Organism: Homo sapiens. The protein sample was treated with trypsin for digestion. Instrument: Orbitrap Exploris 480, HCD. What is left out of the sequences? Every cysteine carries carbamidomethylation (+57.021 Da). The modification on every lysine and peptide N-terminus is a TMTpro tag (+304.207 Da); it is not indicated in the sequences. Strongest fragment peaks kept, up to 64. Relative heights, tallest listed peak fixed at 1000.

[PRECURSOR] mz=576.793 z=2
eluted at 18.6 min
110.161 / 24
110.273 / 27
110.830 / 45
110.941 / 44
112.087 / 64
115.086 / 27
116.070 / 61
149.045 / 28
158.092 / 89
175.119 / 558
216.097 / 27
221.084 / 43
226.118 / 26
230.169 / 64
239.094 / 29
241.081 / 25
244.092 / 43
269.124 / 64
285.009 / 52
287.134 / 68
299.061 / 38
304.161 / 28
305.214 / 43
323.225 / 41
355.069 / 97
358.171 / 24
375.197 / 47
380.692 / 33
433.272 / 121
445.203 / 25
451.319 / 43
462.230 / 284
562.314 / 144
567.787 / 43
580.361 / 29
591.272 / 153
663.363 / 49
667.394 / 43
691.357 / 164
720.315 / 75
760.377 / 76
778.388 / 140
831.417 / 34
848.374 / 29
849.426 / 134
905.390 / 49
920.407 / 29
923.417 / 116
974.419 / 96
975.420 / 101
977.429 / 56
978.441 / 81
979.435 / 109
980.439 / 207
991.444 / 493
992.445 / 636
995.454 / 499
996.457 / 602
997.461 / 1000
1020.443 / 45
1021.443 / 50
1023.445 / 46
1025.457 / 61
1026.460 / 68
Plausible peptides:
1) QEESAER (0.99)
Modifications: only the fixed ones
Matched intensity: 31%
Cleavages seen: 6 of 6
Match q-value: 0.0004
Organism: Homo sapiens
Precursor neutral mass: 1151.571 Da
Matched peaks:
110.161 / 24 (n/a)
110.273 / 27 (n/a)
110.830 / 45 (n/a)
110.941 / 44 (n/a)
112.087 / 64 (imm. R-NH3)
115.086 / 27 (n/a)
116.070 / 61 (n/a)
149.045 / 28 (n/a)
158.092 / 89 (y1-NH3)
175.119 / 558 (y1)
216.097 / 27 (n/a)
221.084 / 43 (n/a)
226.118 / 26 (n/a)
230.169 / 64 (n/a)
239.094 / 29 (n/a)
241.081 / 25 (n/a)
244.092 / 43 (n/a)
269.124 / 64 (n/a)
285.009 / 52 (n/a)
287.134 / 68 (y2-NH3)
299.061 / 38 (n/a)
304.161 / 28 (y2)
305.214 / 43 (whole tag)
323.225 / 41 (n/a)
355.069 / 97 (n/a)
358.171 / 24 (y3-NH3)
375.197 / 47 (y3)
380.692 / 33 (n/a)
433.272 / 121 (b1)
445.203 / 25 (y4-NH3)
451.319 / 43 (n/a)
462.230 / 284 (y4)
562.314 / 144 (b2)
567.787 / 43 (precursor-H2O(2+))
580.361 / 29 (n/a)
591.272 / 153 (y5)
663.363 / 49 (a3)
667.394 / 43 (n/a)
691.357 / 164 (b3)
720.315 / 75 (y6)
760.377 / 76 (b4-H2O)
778.388 / 140 (b4)
831.417 / 34 (b5-H2O)
848.374 / 29 (n/a)
849.426 / 134 (b5)
905.390 / 49 (n/a)
920.407 / 29 (n/a)
923.417 / 116 (n/a)
974.419 / 96 (n/a)
975.420 / 101 (n/a)
977.429 / 56 (n/a)
978.441 / 81 (n/a)
979.435 / 109 (n/a)
980.439 / 207 (n/a)
991.444 / 493 (n/a)
992.445 / 636 (n/a)
995.454 / 499 (n/a)
996.457 / 602 (n/a)
997.461 / 1000 (n/a)
1020.443 / 45 (n/a)
1021.443 / 50 (n/a)
1023.445 / 46 (n/a)
1025.457 / 61 (n/a)
1026.460 / 68 (n/a)